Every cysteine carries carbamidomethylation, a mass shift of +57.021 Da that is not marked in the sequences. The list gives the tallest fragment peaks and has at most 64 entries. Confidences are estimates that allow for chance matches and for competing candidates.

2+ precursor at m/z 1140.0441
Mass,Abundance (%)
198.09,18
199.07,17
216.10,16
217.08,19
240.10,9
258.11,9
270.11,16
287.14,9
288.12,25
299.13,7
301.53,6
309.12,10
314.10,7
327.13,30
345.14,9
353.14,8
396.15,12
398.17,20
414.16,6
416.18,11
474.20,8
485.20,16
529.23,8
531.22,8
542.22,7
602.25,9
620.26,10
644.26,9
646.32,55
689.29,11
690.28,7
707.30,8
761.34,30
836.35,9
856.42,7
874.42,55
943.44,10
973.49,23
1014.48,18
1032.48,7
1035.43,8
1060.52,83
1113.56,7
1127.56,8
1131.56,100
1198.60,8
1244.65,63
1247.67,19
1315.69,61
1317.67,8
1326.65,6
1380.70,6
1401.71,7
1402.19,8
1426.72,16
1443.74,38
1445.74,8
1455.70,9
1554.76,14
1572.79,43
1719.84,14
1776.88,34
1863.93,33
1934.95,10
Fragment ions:
- b3-H2O, 198.09
- SE-H2O internal, 199.07
- b3, 216.10
- SE internal, 217.08
- EQ-H2O internal, 240.10
- EQ internal, 258.11
- ASE-H2O internal, 270.11
- ASE internal, 288.12
- b4-H2O, 327.13
- b4, 345.14
- b5-H2O, 398.17
- b5, 416.18
- b6-H2O, 485.20
- b7-H2O, 542.22
- y5, 646.32
- b8-H2O, 689.29
- b8, 707.30
- y6, 761.34
- b9, 836.35
- y7-H2O, 856.42
- y7, 874.42
- y8, 973.49
- b11, 1035.43
- y9, 1060.52
- y10-H2O, 1113.56
- y10, 1131.56
- y11, 1244.65
- y12, 1315.69
- y13-NH3, 1426.72
- y13, 1443.74
- y14-H2O, 1554.76
- y14, 1572.79
- y15, 1719.84
- y16, 1776.88
- y17, 1863.93
- y18, 1934.95
Hits:
1) GASEASGFEQALASVLDRQEDV	99%
Mods: none
Theoretical neutral mass: 2278.0713 Da
Protein: 2-C-methyl-D-erythritol 4-phosphate cytidylyltransferase (ispD, A0ABY6I547)
Precursor neutral mass: 2278.074 Da
Order taken from the database: G1-S3, R18-V22

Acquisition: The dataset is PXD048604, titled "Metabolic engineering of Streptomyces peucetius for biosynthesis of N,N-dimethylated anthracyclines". The sample comes from Streptomyces peucetius subsp. caesius. enzyme=trypsin. For these measurements the instrument was Q Exactive HF and fragmentation was done by HCD.